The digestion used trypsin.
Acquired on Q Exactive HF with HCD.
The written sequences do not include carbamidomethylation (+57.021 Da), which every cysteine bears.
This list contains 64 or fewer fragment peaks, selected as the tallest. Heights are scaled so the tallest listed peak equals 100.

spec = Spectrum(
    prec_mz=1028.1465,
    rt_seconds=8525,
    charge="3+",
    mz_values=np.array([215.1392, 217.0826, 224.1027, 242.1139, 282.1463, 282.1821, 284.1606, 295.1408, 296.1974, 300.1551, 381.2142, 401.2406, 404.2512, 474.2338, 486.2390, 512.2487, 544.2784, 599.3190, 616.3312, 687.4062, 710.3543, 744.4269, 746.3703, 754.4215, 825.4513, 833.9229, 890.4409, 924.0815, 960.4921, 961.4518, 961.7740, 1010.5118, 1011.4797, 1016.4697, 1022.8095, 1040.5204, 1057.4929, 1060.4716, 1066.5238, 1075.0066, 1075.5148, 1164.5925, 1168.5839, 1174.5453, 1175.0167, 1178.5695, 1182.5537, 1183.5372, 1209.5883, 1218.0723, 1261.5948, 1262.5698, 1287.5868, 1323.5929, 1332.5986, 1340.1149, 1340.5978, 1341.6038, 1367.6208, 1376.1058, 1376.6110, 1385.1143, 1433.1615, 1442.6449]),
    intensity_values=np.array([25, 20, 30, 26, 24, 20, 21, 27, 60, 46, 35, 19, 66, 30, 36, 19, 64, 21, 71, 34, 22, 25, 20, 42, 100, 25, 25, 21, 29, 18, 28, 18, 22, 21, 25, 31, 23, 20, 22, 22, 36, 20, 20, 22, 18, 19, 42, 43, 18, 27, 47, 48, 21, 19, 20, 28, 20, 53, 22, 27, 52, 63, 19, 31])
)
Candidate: no peptide assigned
Precursor neutral mass: 3081.418 Da